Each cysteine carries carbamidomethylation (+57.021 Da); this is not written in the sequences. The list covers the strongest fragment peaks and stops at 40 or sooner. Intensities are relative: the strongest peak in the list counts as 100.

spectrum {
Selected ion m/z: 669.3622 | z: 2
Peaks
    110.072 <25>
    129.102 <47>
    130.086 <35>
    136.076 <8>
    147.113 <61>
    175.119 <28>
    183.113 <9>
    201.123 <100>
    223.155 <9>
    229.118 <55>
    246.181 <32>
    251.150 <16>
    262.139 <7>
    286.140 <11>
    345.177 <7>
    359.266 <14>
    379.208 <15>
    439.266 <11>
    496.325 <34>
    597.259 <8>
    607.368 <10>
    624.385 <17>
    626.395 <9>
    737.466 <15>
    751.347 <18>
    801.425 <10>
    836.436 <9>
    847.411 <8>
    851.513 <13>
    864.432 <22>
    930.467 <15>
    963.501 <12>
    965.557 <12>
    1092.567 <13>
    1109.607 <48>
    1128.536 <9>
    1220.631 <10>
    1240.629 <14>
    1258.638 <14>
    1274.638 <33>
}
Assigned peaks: {"147.113": "y1 +K", "246.181": "y2 +V", "359.266": "y3 +I", "496.325": "y4 +H", "624.385": "y5 +Q", "737.466": "y6 +L", "851.513": "y7 +N", "965.557": "y8 +N", "1109.607": "y10 +GS", "229.118": "b2 +VE", "286.140": "b3 +G", "129.102": "y1-H2O", "130.086": "y1-NH3", "1220.631": "y11-H2O", "201.123": "a2", "223.155": "HI-CO internal", "251.150": "HI internal", "379.208": "LQH internal", "110.072": "immonium H"}
Proposed sequence: VEGSNNLQHIVK (firm, 99%)
Modified residues: none | Chemical formula: C57H96N18O19 | Calculated mass: 1336.7099 Da | Mass error: -0.0 ppm | Intensity explained: 67% | Precursor neutral mass: 1336.710 Da | Order taken from the database: V1-E2

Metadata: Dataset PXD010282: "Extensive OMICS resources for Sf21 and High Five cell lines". The study covers Spodoptera frugiperda and Trichoplusia ni. Experimental condition: strain: Sf21; material: cells; extract: tryptic peptides, high pH reversed-phase prefractionated; method: MaxQuant Andromeda peak list, HCD FTMS. The digesting enzyme was trypsin. Where isotope peaks gave a fragment's charge, it was converted to its singly charged m/z.